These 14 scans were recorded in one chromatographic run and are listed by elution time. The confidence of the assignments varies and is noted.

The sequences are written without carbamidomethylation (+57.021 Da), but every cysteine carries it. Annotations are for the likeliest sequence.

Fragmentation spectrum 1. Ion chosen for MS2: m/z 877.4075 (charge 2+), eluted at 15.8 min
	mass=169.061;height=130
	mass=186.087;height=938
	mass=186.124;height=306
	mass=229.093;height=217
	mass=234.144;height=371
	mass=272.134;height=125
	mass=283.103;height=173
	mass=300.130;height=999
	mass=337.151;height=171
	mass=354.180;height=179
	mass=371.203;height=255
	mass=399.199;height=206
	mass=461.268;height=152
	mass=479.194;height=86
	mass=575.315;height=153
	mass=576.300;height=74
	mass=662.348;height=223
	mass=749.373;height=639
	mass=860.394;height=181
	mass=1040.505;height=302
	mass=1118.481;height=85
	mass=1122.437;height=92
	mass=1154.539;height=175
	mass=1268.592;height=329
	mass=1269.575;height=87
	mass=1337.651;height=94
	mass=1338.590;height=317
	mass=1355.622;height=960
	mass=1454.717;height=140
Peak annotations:
234.144	y2 +SK
461.268	y4 +NI
575.315	y5 +N
662.348	y6 +S
749.373	y7 +S
1040.505	y9 +YQ
1154.539	y10 +N
1268.592	y11 +N
1355.622	y12 +S
186.087	b2 +AN
300.130	b3 +N
399.199	b4 +V
860.394	y8-NH3
1338.590	y12-NH3
169.061	b2-NH3
283.103	b3-NH3
272.134	a3
371.203	a4
229.093	NN internal
Candidate sequences:
1. ANNVSNNYQSSNNISK (firm)
Formula: C70H112N24O29 | Calculated monoisotopic mass: 1752.8027 Da

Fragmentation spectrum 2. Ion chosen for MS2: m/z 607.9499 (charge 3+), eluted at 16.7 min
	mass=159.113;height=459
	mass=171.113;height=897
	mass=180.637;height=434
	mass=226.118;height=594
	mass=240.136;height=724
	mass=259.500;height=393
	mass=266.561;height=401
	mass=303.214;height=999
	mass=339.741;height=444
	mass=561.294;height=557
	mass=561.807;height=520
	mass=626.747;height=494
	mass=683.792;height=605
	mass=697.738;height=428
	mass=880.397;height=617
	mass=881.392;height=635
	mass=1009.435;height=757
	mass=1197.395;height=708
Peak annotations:
303.214	y2 +KR
880.397	y7
1009.435	y8 +E
683.792	y11++ +NNE
171.113	b2 +LG
240.136	b3-H2O
Candidate sequences:
1. LGSVVNNEENTCSDKR (good)
Formula: C71H120N24O30S | Calculated monoisotopic mass: 1820.8323 Da

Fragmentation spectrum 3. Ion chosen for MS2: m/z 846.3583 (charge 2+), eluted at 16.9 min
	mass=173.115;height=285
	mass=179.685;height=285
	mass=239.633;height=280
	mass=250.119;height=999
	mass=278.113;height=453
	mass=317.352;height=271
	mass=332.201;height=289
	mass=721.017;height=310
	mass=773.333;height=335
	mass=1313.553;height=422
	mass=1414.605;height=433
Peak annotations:
1313.553	y12
1414.605	y13 +T
278.113	b2 +NY
250.119	a2
Candidate sequences:
1. NYTSNNSGDYNESVK (tentative)

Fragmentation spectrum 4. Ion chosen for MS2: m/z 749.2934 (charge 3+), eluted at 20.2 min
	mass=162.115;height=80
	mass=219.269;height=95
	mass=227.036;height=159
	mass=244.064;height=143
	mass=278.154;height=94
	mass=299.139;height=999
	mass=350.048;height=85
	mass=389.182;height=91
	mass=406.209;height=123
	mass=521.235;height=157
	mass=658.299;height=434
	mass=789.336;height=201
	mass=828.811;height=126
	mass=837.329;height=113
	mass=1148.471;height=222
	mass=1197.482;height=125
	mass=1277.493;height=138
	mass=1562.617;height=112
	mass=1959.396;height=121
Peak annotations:
278.154	y2 +MK
406.209	y3 +Q
521.235	y4 +D
658.299	y5 +H
789.336	y6 +M
1148.471	y9 +NNM
1277.493	y10 +E
1562.617	y13 +GNN
389.182	y3-NH3
837.329	b7-H2O
299.139	a2
Candidate sequences:
1. YYDNQGNNENNMMHDQMK (good)
Formula: C90H132N28O34S3 | Calculated monoisotopic mass: 2244.8623 Da

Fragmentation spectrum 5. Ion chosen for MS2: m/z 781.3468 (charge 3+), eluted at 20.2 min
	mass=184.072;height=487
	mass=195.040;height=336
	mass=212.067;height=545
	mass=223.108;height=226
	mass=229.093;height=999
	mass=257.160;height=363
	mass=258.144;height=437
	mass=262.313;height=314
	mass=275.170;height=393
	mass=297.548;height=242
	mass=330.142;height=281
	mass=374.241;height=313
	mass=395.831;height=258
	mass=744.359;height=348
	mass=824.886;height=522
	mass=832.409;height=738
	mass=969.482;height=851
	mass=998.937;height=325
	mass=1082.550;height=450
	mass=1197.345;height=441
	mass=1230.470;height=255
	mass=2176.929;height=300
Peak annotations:
275.170	y2 +QK
374.241	y3 +V
832.409	y8
969.482	y9 +H
1082.550	y10 +L
824.886	y15++
229.093	b2 +NN
330.142	b3 +T
257.160	y2-H2O
258.144	y2-NH3
744.359	y7-NH3
212.067	b2-NH3
Candidate sequences:
1. NNTNSYSNDSYLHAQSGDVQK (good)
Formula: C96H144N30O39 | Calculated monoisotopic mass: 2341.0207 Da

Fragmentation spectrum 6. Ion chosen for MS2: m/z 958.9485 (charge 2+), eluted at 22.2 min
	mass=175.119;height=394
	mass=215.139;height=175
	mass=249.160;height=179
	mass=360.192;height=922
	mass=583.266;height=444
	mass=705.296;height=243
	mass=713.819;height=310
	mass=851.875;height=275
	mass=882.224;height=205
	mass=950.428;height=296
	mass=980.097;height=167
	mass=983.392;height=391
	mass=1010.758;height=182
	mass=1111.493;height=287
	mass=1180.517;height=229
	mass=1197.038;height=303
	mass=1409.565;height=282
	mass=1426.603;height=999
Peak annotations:
175.119	y1 +R
583.266	y4 +NYM
983.392	y8
1111.493	y9 +K
1426.603	y12 +SNN
713.819	y12++
851.875	y14++ +YI
215.139	b2 +LT
1409.565	y12-NH3
705.296	y12-NH3++
360.192	b3-H2O
950.428	p-NH3++
Candidate sequences:
1. LTYISNNKNNGDNYMR (good)
Formula: C80H125N25O28S | Calculated monoisotopic mass: 1915.8847 Da

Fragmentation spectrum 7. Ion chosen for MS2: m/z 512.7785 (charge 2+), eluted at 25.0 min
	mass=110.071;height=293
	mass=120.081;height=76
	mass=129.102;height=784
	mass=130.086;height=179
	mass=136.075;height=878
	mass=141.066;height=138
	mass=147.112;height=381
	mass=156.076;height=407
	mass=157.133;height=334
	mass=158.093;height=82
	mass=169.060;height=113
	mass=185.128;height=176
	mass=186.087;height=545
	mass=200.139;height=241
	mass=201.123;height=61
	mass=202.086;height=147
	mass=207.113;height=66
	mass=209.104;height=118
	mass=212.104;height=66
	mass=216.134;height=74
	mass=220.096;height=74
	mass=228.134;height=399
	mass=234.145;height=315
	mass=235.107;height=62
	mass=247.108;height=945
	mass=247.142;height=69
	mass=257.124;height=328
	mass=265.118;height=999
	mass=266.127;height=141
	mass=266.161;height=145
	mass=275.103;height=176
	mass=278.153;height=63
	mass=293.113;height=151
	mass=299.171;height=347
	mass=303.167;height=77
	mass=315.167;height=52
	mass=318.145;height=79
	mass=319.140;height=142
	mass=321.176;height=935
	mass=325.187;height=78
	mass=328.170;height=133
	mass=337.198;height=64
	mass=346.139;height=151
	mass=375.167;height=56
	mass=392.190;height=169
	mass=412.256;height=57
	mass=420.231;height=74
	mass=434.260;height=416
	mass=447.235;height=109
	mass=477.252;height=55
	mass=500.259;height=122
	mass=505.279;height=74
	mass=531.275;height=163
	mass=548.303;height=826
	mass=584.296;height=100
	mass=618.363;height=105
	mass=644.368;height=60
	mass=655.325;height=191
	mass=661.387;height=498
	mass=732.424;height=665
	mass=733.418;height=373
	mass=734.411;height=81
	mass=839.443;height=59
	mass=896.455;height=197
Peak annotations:
147.112	y1 +K
278.153	y2 +M
505.279	y4 +IN
618.363	y5 +I
896.455	y7 +YD
129.102	y1-H2O
130.086	y1-NH3
375.167	y3-NH3
136.075	imm(Y)
Candidate sequences:
1. KYDIINMK (good)
Formula: C46H77N11O13S | Calculated monoisotopic mass: 1023.5423 Da

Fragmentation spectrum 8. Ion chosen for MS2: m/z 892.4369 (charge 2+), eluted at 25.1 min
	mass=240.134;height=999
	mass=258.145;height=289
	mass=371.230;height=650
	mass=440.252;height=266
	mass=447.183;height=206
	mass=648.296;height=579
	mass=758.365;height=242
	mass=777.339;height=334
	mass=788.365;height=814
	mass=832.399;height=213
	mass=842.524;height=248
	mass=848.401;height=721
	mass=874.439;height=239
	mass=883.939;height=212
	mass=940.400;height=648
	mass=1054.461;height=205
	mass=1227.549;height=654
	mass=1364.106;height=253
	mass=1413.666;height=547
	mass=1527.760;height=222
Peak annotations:
648.296	y6
777.339	y7 +E
940.400	y8 +Y
1227.549	y11 +SSI
258.145	b2 +EK
371.230	b3 +L
240.134	b2-H2O
440.252	b4-H2O
Candidate sequences:
1. EKLSVSSIYEGSNNEK (good)
Formula: C75H122N20O30 | Calculated monoisotopic mass: 1782.8636 Da

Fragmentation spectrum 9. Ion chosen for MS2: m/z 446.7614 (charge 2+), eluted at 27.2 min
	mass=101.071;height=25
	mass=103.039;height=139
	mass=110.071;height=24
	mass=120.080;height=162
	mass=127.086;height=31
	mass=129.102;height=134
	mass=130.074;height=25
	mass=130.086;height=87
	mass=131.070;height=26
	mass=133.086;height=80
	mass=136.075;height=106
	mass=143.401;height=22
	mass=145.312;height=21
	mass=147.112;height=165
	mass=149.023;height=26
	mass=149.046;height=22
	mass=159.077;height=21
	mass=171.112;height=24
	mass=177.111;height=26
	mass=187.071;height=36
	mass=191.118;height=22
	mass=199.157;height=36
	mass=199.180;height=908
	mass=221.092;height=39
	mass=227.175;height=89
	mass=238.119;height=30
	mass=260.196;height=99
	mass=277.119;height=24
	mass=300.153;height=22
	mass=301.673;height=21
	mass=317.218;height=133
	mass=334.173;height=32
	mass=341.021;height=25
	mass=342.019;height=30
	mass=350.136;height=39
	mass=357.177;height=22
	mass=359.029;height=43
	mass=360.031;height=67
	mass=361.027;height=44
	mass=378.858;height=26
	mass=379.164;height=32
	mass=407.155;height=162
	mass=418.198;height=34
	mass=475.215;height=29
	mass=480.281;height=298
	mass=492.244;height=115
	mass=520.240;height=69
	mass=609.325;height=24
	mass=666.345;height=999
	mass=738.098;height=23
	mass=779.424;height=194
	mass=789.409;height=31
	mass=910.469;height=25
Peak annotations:
147.112	y1 +K
260.196	y2 +L
317.218	y3 +G
480.281	y4 +Y
609.325	y5 +E
666.345	y6 +G
779.424	y7 +I
227.175	b2 +LI
129.102	y1-H2O
130.086	y1-NH3
199.180	a2
159.077	GE-CO internal
171.112	IG internal
187.071	GE internal
221.092	YG internal
300.153	IGE internal
334.173	YGL internal
350.136	GEY internal
407.155	GEYG internal
136.075	imm(Y)
Candidate sequences:
1. LIGEYGLK (firm)
Formula: C42H69N9O12 | Calculated monoisotopic mass: 891.5066 Da

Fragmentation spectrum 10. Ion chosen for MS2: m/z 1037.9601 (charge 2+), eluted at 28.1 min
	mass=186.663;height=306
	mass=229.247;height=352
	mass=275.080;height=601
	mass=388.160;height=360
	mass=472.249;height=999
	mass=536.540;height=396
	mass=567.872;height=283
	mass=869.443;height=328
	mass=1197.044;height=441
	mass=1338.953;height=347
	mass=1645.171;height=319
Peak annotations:
472.249	y4
275.080	b2 +CN
388.160	b3 +I
Candidate sequences:
1. CNISSSLNNSEFSYPNNK (tentative)

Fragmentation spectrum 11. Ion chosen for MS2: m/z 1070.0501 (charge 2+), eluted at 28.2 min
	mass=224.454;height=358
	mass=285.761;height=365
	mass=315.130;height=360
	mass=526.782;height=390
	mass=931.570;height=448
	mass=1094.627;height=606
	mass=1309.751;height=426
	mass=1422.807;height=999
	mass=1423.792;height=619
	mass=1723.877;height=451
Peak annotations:
931.570	y8
1094.627	y9 +Y
1422.807	y12 +NTL
315.130	b3 +GEQ
Candidate sequences:
1. GEQTSDVNTLYNQSTILKK (tentative)

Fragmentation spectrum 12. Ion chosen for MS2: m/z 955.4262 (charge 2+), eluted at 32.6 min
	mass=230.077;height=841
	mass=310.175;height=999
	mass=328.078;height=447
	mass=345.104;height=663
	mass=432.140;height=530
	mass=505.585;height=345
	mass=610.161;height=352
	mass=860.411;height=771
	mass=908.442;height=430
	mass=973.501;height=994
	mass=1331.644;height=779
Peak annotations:
310.175	y2 +YK
860.411	y7
973.501	y8 +I
1331.644	y12
230.077	b2 +ND
345.104	b3 +D
432.140	b4 +S
328.078	b3-NH3
Candidate sequences:
1. NDDSFGDSVISNSYVYK (good)
Formula: C83H120N20O32 | Calculated monoisotopic mass: 1908.8378 Da

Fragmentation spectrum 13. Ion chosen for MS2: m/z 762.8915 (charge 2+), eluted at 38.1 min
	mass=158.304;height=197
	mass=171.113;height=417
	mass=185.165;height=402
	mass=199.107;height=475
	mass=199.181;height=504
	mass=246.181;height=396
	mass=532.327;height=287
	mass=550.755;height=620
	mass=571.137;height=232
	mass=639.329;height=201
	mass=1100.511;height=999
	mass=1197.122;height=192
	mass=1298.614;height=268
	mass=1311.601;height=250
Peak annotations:
246.181	y2 +VK
639.329	y5 +FMD
1100.511	y9
550.755	y9++
1298.614	y11 +PT
199.181	a2
171.113	PT-CO internal
199.107	PT internal
Candidate sequences:
1. LIPTPNSYFMDVK (good)
Formula: C71H109N15O20S | Calculated monoisotopic mass: 1523.7694 Da

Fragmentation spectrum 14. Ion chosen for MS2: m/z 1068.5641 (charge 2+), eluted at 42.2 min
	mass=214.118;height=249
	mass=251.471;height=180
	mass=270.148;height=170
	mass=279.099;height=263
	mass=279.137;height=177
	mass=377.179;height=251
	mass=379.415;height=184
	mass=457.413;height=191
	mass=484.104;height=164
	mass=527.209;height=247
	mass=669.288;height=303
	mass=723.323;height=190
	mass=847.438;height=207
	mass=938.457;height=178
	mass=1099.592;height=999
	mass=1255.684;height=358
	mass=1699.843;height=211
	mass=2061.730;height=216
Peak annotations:
1099.592	y10
1255.684	y12 +GV
214.118	b2 +VN
377.179	b3 +Y
669.288	b5 +YE
938.457	b8 +VLG
527.209	PQDAD internal
Candidate sequences:
1. VNYYEVLGVPQDADLTVIK (good)
Formula: C98H154N22O31 | Calculated monoisotopic mass: 2135.1150 Da

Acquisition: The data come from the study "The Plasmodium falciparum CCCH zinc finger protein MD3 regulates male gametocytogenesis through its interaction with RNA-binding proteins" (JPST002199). Experimental condition: organism: Plasmodium falciparum. Proteins were subjected to digestion with trypsin. The data were collected using HCD fragmentation.